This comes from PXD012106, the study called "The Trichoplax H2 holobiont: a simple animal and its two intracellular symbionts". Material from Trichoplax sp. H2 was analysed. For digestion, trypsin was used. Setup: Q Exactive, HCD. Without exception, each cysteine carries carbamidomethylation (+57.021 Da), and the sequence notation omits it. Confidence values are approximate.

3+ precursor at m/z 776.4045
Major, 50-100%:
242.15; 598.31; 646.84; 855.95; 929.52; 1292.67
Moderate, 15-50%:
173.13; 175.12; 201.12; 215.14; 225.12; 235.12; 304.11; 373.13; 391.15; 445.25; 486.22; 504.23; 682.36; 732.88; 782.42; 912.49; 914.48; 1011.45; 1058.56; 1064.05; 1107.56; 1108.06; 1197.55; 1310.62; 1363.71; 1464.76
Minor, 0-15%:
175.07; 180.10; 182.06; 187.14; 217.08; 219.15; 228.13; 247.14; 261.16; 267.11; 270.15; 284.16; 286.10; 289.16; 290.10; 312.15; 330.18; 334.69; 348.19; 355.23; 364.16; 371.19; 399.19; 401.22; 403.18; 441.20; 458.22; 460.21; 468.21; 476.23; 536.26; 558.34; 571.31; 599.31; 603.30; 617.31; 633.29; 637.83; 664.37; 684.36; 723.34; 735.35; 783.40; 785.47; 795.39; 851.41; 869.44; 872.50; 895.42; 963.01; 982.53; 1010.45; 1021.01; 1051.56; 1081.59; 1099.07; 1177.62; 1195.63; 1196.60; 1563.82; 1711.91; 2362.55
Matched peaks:
175.12	y1 +R
289.16	y2 +N
445.25	y4 +GV
558.34	y5 +I
785.47	y8 +GGI
872.50	y9 +S
929.52	y10 +G
1058.56	y11 +E
1195.63	y12 +H
598.31	y12++
1292.67	y13 +P
646.84	y13++
1363.71	y14 +A
682.36	y14++
1464.76	y15 +T
732.88	y15++
1563.82	y16 +V
782.42	y16++
855.95	y17++ +F
912.49	y18++ +I
963.01	y19++ +T
1064.05	y21++ +SD
1107.56	y22++ +S
201.12	b2 +IS
403.18	b4 +SD
504.23	b5 +T
617.31	b6 +I
1177.62	y12-H2O
637.83	y13-H2O++
270.15	b3-H2O
486.22	b5-H2O
599.31	b6-H2O
173.13	a2
476.23	a5
175.07	SS internal
187.14	TI-CO internal
215.14	TI internal
217.08	DT internal
219.15	FV-CO internal
228.13	GGI internal
235.12	PH internal
247.14	FV internal
261.16	IF internal
267.11	HE internal
286.10	SDT-H2O internal
290.10	SSD internal
304.11	SDT internal
330.18	FVT-H2O internal
348.19	FVT internal
364.16	PHE internal
391.15	SSDT internal
1108.06	y22++ isotope
Sequences that fit:
1. ISSDTIFVTAPHEGSGGIIGVNR (high)
Modifications: none; Precursor mass error: -0.0 ppm; Intensity explained: 70%; Cleavages seen: 18 of 22; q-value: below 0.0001; Measured neutral mass: 2326.192 Da; Stretches of unproven order: S3-D4, G16-I18, G20-V21